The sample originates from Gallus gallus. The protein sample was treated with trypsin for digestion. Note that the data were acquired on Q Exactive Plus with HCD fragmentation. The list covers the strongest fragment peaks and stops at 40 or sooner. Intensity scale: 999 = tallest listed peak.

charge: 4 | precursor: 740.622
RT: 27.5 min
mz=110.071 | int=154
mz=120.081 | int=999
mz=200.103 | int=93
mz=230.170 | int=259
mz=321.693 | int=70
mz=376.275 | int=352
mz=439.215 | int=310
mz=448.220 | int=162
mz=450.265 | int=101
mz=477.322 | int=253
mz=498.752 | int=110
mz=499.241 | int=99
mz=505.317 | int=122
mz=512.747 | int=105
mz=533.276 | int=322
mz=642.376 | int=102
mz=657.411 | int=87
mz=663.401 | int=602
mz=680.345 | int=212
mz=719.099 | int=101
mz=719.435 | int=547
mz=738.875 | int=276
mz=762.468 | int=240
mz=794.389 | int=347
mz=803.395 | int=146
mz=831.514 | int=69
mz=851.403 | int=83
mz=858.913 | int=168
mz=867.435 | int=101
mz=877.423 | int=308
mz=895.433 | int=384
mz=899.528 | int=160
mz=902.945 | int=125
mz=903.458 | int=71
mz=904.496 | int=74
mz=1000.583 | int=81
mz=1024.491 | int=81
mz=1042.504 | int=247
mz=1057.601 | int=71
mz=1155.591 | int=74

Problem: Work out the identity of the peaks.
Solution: y1 at 376.28, y2 at 477.32, y3 at 663.40, y4 at 762.47, y5 at 899.53, y5²⁺ at 450.27, y6 at 1000.58, y7 at 1057.60, y11²⁺ at 738.88, y12²⁺ at 803.40, y13²⁺ at 867.44, y14²⁺ at 902.95, b3 at 533.28, b4 at 680.35, b5 at 794.39, b6 at 895.43, b7 at 1042.50, b8 at 1155.59, y13-NH3²⁺ at 858.91, b6-H2O at 877.42, b7-H2O at 1024.49, AQ internal at 200.10, immonium H at 110.07, immonium F at 120.08, intact tag at 230.17

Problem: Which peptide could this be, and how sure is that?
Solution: (tmt)-TSDFNTFLAQEGC(cam)TTGTHVWTK(tmt)
Assignment confidence: 0.99

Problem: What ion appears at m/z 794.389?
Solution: The ion at m/z 794.389 is b5, corresponding to the first 5 residues (TSDFN), charge 1+.